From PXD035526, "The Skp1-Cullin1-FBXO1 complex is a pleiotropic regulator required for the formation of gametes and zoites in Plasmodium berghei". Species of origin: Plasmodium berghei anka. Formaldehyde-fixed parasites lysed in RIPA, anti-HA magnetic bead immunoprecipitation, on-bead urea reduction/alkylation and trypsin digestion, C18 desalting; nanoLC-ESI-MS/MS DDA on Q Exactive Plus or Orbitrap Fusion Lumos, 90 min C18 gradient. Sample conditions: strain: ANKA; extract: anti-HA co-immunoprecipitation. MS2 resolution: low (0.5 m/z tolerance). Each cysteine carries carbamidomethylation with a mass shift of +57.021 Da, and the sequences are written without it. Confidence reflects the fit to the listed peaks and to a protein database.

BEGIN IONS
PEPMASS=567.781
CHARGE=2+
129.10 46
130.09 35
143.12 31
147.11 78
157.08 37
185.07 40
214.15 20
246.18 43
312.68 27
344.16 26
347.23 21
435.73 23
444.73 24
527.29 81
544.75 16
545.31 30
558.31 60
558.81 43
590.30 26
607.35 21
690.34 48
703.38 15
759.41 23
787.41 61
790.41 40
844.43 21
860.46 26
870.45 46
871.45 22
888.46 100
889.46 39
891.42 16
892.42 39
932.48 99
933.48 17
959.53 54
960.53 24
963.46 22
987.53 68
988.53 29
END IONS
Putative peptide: SY(ph)ITKDTVK 0.40; S(ph)YITKDTVK 0.40; SYIT(ph)KDTVK 0.20
Localization is not certain.
Measured neutral mass: 1133.547 Da
Peaks accounted for, assuming the first: y1-H2O = 129.10, y1 = 147.11, y2 = 246.18, y3 = 347.23, b4-H2O = 527.29, b4 = 545.31, precursor-H2O++ = 558.31, y5 = 590.30, b8 = 988.53